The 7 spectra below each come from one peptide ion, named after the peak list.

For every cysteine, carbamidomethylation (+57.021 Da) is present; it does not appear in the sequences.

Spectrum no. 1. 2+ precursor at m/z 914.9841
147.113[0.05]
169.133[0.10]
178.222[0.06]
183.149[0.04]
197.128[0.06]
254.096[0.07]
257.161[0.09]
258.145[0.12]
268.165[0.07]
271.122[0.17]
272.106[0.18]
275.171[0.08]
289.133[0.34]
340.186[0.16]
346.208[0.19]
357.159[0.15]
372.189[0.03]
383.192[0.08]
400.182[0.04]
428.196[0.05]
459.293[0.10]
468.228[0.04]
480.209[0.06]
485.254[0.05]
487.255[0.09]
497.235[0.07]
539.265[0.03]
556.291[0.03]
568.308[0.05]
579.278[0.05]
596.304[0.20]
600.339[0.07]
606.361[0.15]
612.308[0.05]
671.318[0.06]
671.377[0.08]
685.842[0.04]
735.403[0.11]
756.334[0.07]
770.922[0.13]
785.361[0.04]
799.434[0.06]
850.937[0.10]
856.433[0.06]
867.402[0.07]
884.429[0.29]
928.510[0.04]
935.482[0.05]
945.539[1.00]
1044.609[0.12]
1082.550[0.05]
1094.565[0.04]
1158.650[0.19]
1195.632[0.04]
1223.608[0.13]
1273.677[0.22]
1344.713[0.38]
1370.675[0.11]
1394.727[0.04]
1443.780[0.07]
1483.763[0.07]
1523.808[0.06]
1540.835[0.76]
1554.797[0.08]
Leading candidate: KCPVADNVPIEFLAQK
Chance of being right: 0.99
Marked peaks:
147.113[0.05] = y1+
169.133[0.10] = PV-CO internal
178.222[0.06] = ?
183.149[0.04] = ?
197.128[0.06] = PV internal
254.096[0.07] = ?
257.161[0.09] = y2-H2O+
258.145[0.12] = y2-NH3+
268.165[0.07] = PVA internal
271.122[0.17] = b2-H2O+
272.106[0.18] = b2-NH3+
275.171[0.08] = y2+
289.133[0.34] = b2+
340.186[0.16] = PIE internal
346.208[0.19] = y3+
357.159[0.15] = CPV internal
372.189[0.03] = ?
383.192[0.08] = PVAD internal
400.182[0.04] = VADN internal
428.196[0.05] = CPVA internal
459.293[0.10] = y4+
468.228[0.04] = b4-NH3+
480.209[0.06] = ?
485.254[0.05] = b4+
487.255[0.09] = PIEF internal
497.235[0.07] = PVADN internal
539.265[0.03] = b5-NH3+
556.291[0.03] = b5+
568.308[0.05] = ?
579.278[0.05] = ?
596.304[0.20] = PVADNV internal
600.339[0.07] = PIEFL internal
606.361[0.15] = y5+
612.308[0.05] = b11++
671.318[0.06] = b6+
671.377[0.08] = PIEFLA internal
685.842[0.04] = b12++
735.403[0.11] = y6+
756.334[0.07] = ?
770.922[0.13] = y14++
785.361[0.04] = b7+
799.434[0.06] = ?
850.937[0.10] = y15++
856.433[0.06] = a8+
867.402[0.07] = b8-NH3+
884.429[0.29] = b8+
928.510[0.04] = y8-NH3+
935.482[0.05] = ?
945.539[1.00] = y8+
1044.609[0.12] = y9+
1082.550[0.05] = ?
1094.565[0.04] = b10+
1158.650[0.19] = y10+
1195.632[0.04] = ?
1223.608[0.13] = b11+
1273.677[0.22] = y11+
1344.713[0.38] = y12+
1370.675[0.11] = b12+
1394.727[0.04] = ?
1443.780[0.07] = y13+
1483.763[0.07] = b13+
1523.808[0.06] = y14-NH3+
1540.835[0.76] = y14+
1554.797[0.08] = b14+

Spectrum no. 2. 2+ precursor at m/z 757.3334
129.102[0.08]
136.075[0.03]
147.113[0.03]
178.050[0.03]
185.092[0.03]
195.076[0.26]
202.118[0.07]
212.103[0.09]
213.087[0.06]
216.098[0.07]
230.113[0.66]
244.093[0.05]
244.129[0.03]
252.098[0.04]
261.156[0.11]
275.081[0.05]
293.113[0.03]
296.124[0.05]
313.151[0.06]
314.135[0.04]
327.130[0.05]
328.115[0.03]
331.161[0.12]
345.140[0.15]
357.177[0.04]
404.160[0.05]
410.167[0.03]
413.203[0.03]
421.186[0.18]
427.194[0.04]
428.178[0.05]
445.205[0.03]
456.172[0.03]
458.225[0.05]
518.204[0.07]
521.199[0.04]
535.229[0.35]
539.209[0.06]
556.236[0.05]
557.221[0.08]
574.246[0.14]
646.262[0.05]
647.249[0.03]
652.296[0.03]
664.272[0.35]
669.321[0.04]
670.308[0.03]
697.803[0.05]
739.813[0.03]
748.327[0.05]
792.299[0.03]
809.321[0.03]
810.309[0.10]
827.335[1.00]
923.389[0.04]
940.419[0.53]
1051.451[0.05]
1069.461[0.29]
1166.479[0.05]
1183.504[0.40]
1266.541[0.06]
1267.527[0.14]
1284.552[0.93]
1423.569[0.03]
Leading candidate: TQTNEIYENCNK
Chance of being right: 0.99
Marked peaks:
129.102[0.08] = y1-H2O+
136.075[0.03] = immonium Y
147.113[0.03] = y1+
178.050[0.03] = ?
185.092[0.03] = ?
195.076[0.26] = ?
202.118[0.07] = a2+
212.103[0.09] = b2-H2O+
213.087[0.06] = b2-NH3+
216.098[0.07] = TN internal
230.113[0.66] = b2+
244.093[0.05] = NE internal
244.129[0.03] = y2-NH3+
252.098[0.04] = ?
261.156[0.11] = y2+
275.081[0.05] = NC internal
293.113[0.03] = YE internal
296.124[0.05] = ?
313.151[0.06] = b3-H2O+
314.135[0.04] = b3-NH3+
327.130[0.05] = TNE-H2O internal
328.115[0.03] = ?
331.161[0.12] = b3+
345.140[0.15] = TNE internal
357.177[0.04] = NEI internal
404.160[0.05] = y3-NH3+
410.167[0.03] = ?
413.203[0.03] = ?
421.186[0.18] = y3+
427.194[0.04] = b4-H2O+
428.178[0.05] = b4-NH3+
445.205[0.03] = b4+
456.172[0.03] = ?
458.225[0.05] = TNEI internal
518.204[0.07] = y4-NH3+
521.199[0.04] = ?
535.229[0.35] = y4+
539.209[0.06] = ?
556.236[0.05] = b5-H2O+
557.221[0.08] = b5-NH3+
574.246[0.14] = b5+
646.262[0.05] = y5-H2O+
647.249[0.03] = y5-NH3+
652.296[0.03] = ?
664.272[0.35] = y5+
669.321[0.04] = b6-H2O+
670.308[0.03] = b6-NH3+
697.803[0.05] = y11-H2O++
739.813[0.03] = ?
748.327[0.05] = precursor-H2O++
792.299[0.03] = ?
809.321[0.03] = y6-H2O+
810.309[0.10] = y6-NH3+
827.335[1.00] = y6+
923.389[0.04] = y7-NH3+
940.419[0.53] = y7+
1051.451[0.05] = y8-H2O+
1069.461[0.29] = y8+
1166.479[0.05] = y9-NH3+
1183.504[0.40] = y9+
1266.541[0.06] = y10-H2O+
1267.527[0.14] = y10-NH3+
1284.552[0.93] = y10+
1423.569[0.03] = ?

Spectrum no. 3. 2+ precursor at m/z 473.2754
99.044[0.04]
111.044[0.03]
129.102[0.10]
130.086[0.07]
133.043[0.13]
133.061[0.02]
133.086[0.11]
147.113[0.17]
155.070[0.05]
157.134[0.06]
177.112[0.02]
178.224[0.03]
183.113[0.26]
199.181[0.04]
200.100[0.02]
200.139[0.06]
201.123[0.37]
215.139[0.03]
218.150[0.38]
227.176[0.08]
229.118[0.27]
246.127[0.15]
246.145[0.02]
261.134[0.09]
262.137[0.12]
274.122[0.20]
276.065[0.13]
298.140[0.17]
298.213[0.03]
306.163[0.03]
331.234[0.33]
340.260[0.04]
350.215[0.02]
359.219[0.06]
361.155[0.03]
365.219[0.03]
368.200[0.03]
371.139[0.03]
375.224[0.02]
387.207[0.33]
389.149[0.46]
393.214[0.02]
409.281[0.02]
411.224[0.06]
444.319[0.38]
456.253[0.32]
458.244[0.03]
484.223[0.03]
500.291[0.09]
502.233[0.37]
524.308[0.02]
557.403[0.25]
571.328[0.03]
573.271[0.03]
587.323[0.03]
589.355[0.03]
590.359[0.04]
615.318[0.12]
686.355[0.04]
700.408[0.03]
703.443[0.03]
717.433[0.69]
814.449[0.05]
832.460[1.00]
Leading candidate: LDCILIAK
Chance of being right: 0.99
Marked peaks:
99.044[0.04] = ?
111.044[0.03] = ?
129.102[0.10] = y1-H2O+
130.086[0.07] = y1-NH3+
133.043[0.13] = immonium C(cam)
133.061[0.02] = ?
133.086[0.11] = ?
147.113[0.17] = y1+
155.070[0.05] = ?
157.134[0.06] = ?
177.112[0.02] = ?
178.224[0.03] = ?
183.113[0.26] = ?
199.181[0.04] = IL-CO internal
200.100[0.02] = ?
200.139[0.06] = y2-H2O+
201.123[0.37] = a2+
215.139[0.03] = ?
218.150[0.38] = y2+
227.176[0.08] = IL internal
229.118[0.27] = b2+
246.127[0.15] = CI-CO internal
246.145[0.02] = ?
261.134[0.09] = ?
262.137[0.12] = ?
274.122[0.20] = CI internal
276.065[0.13] = DC internal
298.140[0.17] = ?
298.213[0.03] = LIA internal
306.163[0.03] = ?
331.234[0.33] = y3+
340.260[0.04] = ILI internal
350.215[0.02] = ?
359.219[0.06] = y6++
361.155[0.03] = a3+
365.219[0.03] = ?
368.200[0.03] = ?
371.139[0.03] = b3-H2O+
375.224[0.02] = ?
387.207[0.33] = CIL internal
389.149[0.46] = b3+
393.214[0.02] = ?
409.281[0.02] = ?
411.224[0.06] = ?
444.319[0.38] = y4+
456.253[0.32] = ?
458.244[0.03] = ?
484.223[0.03] = b4-H2O+
500.291[0.09] = CILI internal
502.233[0.37] = b4+
524.308[0.02] = ?
557.403[0.25] = y5+
571.328[0.03] = ?
573.271[0.03] = ?
587.323[0.03] = a5+
589.355[0.03] = ?
590.359[0.04] = ?
615.318[0.12] = b5+
686.355[0.04] = ?
700.408[0.03] = y6-NH3+
703.443[0.03] = ?
717.433[0.69] = y6+
814.449[0.05] = y7-H2O+
832.460[1.00] = y7+

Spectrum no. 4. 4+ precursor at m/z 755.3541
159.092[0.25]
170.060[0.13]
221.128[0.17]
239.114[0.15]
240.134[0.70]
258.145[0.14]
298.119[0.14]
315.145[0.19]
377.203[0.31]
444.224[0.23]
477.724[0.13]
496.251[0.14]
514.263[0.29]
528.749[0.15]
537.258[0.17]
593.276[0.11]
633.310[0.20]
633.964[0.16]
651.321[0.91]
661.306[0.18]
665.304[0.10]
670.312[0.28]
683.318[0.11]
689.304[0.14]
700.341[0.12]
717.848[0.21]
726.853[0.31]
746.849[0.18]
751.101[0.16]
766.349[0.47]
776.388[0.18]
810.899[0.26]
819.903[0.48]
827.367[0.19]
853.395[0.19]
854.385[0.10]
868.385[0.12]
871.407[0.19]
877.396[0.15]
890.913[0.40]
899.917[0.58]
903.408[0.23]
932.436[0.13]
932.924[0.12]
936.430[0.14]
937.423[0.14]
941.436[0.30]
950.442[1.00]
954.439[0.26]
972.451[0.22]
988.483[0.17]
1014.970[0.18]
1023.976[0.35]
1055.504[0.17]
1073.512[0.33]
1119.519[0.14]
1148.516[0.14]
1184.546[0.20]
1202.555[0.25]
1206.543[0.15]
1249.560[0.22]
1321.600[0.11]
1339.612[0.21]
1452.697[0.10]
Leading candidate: EKWQQGNTFTCSVLHEGLHN[Deamidated]HHTEK
Chance of being right: 0.99
Marked peaks:
159.092[0.25] = immonium W
170.060[0.13] = ?
221.128[0.17] = ?
239.114[0.15] = HT internal
240.134[0.70] = b2-H2O+
258.145[0.14] = b2+
298.119[0.14] = ?
315.145[0.19] = WQ internal
377.203[0.31] = y3+
444.224[0.23] = b3+
477.724[0.13] = b8-H2O++
496.251[0.14] = y4-H2O+
514.263[0.29] = y4+
528.749[0.15] = y9-NH3++
537.258[0.17] = y9++
593.276[0.11] = ?
633.310[0.20] = y5-H2O+
633.964[0.16] = y16+++
651.321[0.91] = y5+
661.306[0.18] = y11-H2O++
665.304[0.10] = ?
670.312[0.28] = y11++
683.318[0.11] = b5-NH3+
689.304[0.14] = ?
700.341[0.12] = b5+
717.848[0.21] = y12-H2O++
726.853[0.31] = y12++
746.849[0.18] = ?
751.101[0.16] = precursor-NH3++++
766.349[0.47] = y6+
776.388[0.18] = y13++
810.899[0.26] = y14-H2O++
819.903[0.48] = y14++
827.367[0.19] = ?
853.395[0.19] = b7-H2O+
854.385[0.10] = b7-NH3+
868.385[0.12] = ?
871.407[0.19] = b7+
877.396[0.15] = ?
890.913[0.40] = y15-H2O++
899.917[0.58] = y15++
903.408[0.23] = y7+
932.436[0.13] = ?
932.924[0.12] = ?
936.430[0.14] = ?
937.423[0.14] = ?
941.436[0.30] = y16-H2O++
950.442[1.00] = y16++
954.439[0.26] = b8-H2O+
972.451[0.22] = b8+
988.483[0.17] = ?
1014.970[0.18] = y17-H2O++
1023.976[0.35] = y17++
1055.504[0.17] = y9-H2O+
1073.512[0.33] = y9+
1119.519[0.14] = b9+
1148.516[0.14] = ?
1184.546[0.20] = b20++
1202.555[0.25] = y10+
1206.543[0.15] = ?
1249.560[0.22] = ?
1321.600[0.11] = b22++
1339.612[0.21] = y11+
1452.697[0.10] = y12+

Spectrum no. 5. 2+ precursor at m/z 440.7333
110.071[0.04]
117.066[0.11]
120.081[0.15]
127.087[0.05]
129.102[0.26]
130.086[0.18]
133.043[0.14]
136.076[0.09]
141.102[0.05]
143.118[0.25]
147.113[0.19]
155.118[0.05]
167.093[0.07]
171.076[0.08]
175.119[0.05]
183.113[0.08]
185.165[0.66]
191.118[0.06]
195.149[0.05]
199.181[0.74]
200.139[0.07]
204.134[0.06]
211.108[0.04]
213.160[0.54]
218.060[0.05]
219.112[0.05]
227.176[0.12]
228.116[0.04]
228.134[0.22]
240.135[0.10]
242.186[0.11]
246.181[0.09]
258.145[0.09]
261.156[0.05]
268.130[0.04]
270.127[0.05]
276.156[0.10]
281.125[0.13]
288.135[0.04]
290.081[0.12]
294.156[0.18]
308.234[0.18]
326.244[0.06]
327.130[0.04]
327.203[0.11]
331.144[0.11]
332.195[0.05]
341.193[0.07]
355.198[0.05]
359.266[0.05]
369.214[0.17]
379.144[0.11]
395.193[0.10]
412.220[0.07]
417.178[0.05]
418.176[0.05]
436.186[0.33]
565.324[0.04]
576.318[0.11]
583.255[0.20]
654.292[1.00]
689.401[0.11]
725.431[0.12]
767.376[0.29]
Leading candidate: IIAFCEK
Chance of being right: 0.99
Marked peaks:
110.071[0.04] = ?
117.066[0.11] = ?
120.081[0.15] = immonium F
127.087[0.05] = ?
129.102[0.26] = y1-H2O+
130.086[0.18] = y1-NH3+
133.043[0.14] = immonium C(cam)
136.076[0.09] = ?
141.102[0.05] = ?
143.118[0.25] = ?
147.113[0.19] = y1+
155.118[0.05] = ?
167.093[0.07] = ?
171.076[0.08] = ?
175.119[0.05] = ?
183.113[0.08] = ?
185.165[0.66] = ?
191.118[0.06] = ?
195.149[0.05] = ?
199.181[0.74] = a2+
200.139[0.07] = ?
204.134[0.06] = ?
211.108[0.04] = ?
213.160[0.54] = ?
218.060[0.05] = ?
219.112[0.05] = ?
227.176[0.12] = b2+
228.116[0.04] = ?
228.134[0.22] = ?
240.135[0.10] = ?
242.186[0.11] = ?
246.181[0.09] = ?
258.145[0.09] = y2-H2O+
261.156[0.05] = ?
268.130[0.04] = ?
270.127[0.05] = ?
276.156[0.10] = y2+
281.125[0.13] = ?
288.135[0.04] = ?
290.081[0.12] = ?
294.156[0.18] = ?
308.234[0.18] = ?
326.244[0.06] = ?
327.130[0.04] = ?
327.203[0.11] = ?
331.144[0.11] = ?
332.195[0.05] = IAF internal
341.193[0.07] = ?
355.198[0.05] = ?
359.266[0.05] = ?
369.214[0.17] = ?
379.144[0.11] = AFC internal
395.193[0.10] = ?
412.220[0.07] = ?
417.178[0.05] = ?
418.176[0.05] = y3-H2O+
436.186[0.33] = y3+
565.324[0.04] = ?
576.318[0.11] = ?
583.255[0.20] = y4+
654.292[1.00] = y5+
689.401[0.11] = ?
725.431[0.12] = ?
767.376[0.29] = y6+

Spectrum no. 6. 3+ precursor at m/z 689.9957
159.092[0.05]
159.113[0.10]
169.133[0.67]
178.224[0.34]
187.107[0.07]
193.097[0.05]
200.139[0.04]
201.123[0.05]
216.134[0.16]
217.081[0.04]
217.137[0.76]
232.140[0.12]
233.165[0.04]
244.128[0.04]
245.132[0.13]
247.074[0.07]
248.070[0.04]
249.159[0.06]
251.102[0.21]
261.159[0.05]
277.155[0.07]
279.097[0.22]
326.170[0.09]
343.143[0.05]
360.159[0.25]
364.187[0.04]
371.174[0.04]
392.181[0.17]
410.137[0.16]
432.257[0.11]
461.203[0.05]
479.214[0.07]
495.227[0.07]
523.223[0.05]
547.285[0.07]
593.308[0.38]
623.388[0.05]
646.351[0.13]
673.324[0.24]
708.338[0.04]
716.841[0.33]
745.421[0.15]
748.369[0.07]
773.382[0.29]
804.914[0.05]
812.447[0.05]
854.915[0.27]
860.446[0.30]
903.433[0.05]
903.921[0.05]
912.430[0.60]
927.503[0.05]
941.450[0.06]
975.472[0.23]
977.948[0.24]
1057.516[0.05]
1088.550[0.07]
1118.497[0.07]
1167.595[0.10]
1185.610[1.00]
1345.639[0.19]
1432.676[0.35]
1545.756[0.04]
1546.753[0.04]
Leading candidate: IMDYLSCPLDDVVDREK
Chance of being right: 0.99
Marked peaks:
159.092[0.05] = ?
159.113[0.10] = ?
169.133[0.67] = ?
178.224[0.34] = ?
187.107[0.07] = ?
193.097[0.05] = ?
200.139[0.04] = ?
201.123[0.05] = LS internal
216.134[0.16] = ?
217.081[0.04] = ?
217.137[0.76] = a2+
232.140[0.12] = ?
233.165[0.04] = ?
244.128[0.04] = ?
245.132[0.13] = b2+
247.074[0.07] = MD internal
248.070[0.04] = SC internal
249.159[0.06] = YL-CO internal
251.102[0.21] = DY-CO internal
261.159[0.05] = ?
277.155[0.07] = YL internal
279.097[0.22] = DY internal
326.170[0.09] = PLD internal
343.143[0.05] = ?
360.159[0.25] = b3+
364.187[0.04] = YLS internal
371.174[0.04] = CPL internal
392.181[0.17] = DYL internal
410.137[0.16] = MDY internal
432.257[0.11] = y3+
461.203[0.05] = ?
479.214[0.07] = DYLS internal
495.227[0.07] = a4+
523.223[0.05] = b4+
547.285[0.07] = y4+
593.308[0.38] = y10++
623.388[0.05] = ?
646.351[0.13] = y5+
673.324[0.24] = y11++
708.338[0.04] = ?
716.841[0.33] = y12++
745.421[0.15] = y6+
748.369[0.07] = ?
773.382[0.29] = y13++
804.914[0.05] = ?
812.447[0.05] = ?
854.915[0.27] = y14++
860.446[0.30] = y7+
903.433[0.05] = ?
903.921[0.05] = y15-NH3++
912.430[0.60] = y15++
927.503[0.05] = ?
941.450[0.06] = ?
975.472[0.23] = y8+
977.948[0.24] = y16++
1057.516[0.05] = ?
1088.550[0.07] = y9+
1118.497[0.07] = ?
1167.595[0.10] = y10-H2O+
1185.610[1.00] = y10+
1345.639[0.19] = y11+
1432.676[0.35] = y12+
1545.756[0.04] = y13+
1546.753[0.04] = y13+ 13C

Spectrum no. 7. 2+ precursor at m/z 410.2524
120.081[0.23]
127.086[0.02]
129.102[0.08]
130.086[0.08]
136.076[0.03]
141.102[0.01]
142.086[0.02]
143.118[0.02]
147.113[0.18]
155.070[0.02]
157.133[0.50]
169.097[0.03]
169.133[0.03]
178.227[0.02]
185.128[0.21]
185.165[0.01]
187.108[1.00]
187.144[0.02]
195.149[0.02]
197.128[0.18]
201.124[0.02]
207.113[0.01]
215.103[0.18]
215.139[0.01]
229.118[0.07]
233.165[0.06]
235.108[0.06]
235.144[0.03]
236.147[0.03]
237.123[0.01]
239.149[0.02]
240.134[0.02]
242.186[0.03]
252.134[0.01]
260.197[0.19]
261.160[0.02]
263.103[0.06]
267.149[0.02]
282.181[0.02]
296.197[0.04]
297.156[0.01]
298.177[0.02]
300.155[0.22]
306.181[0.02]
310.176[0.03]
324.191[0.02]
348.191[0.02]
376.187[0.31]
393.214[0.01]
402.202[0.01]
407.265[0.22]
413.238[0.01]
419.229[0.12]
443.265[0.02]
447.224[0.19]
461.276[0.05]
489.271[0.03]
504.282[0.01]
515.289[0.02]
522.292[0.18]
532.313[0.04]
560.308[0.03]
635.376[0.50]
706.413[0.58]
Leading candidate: LALN[Deamidated]FLK
Chance of being right: 0.99
Marked peaks:
120.081[0.23] = immonium F
127.086[0.02] = ?
129.102[0.08] = y1-H2O+
130.086[0.08] = y1-NH3+
136.076[0.03] = ?
141.102[0.01] = ?
142.086[0.02] = ?
143.118[0.02] = ?
147.113[0.18] = y1+
155.070[0.02] = ?
157.133[0.50] = a2+
169.097[0.03] = ?
169.133[0.03] = ?
178.227[0.02] = ?
185.128[0.21] = b2+
185.165[0.01] = ?
187.108[1.00] = ?
187.144[0.02] = ?
195.149[0.02] = ?
197.128[0.18] = ?
201.124[0.02] = LN[Deamidated]-CO internal
207.113[0.01] = ?
215.103[0.18] = ?
215.139[0.01] = ?
229.118[0.07] = LN[Deamidated] internal
233.165[0.06] = FL-CO internal
235.108[0.06] = N[Deamidated]F-CO internal
235.144[0.03] = ?
236.147[0.03] = ?
237.123[0.01] = ?
239.149[0.02] = ?
240.134[0.02] = ?
242.186[0.03] = y2-H2O+
252.134[0.01] = ?
260.197[0.19] = y2+
261.160[0.02] = FL internal
263.103[0.06] = N[Deamidated]F internal
267.149[0.02] = ?
282.181[0.02] = ?
296.197[0.04] = ?
297.156[0.01] = ?
298.177[0.02] = ?
300.155[0.22] = ALN[Deamidated] internal
306.181[0.02] = ?
310.176[0.03] = ?
324.191[0.02] = ?
348.191[0.02] = ?
376.187[0.31] = LN[Deamidated]F internal
393.214[0.01] = ?
402.202[0.01] = ?
407.265[0.22] = y3+
413.238[0.01] = b4+
419.229[0.12] = ?
443.265[0.02] = ?
447.224[0.19] = ALN[Deamidated]F internal
461.276[0.05] = ?
489.271[0.03] = LN[Deamidated]FL internal
504.282[0.01] = y4-H2O+
515.289[0.02] = ?
522.292[0.18] = y4+
532.313[0.04] = a5+
560.308[0.03] = b5+
635.376[0.50] = y5+
706.413[0.58] = y6+

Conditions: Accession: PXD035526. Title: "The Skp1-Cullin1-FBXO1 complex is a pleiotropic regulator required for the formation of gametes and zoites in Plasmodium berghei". The sample is from Plasmodium berghei anka.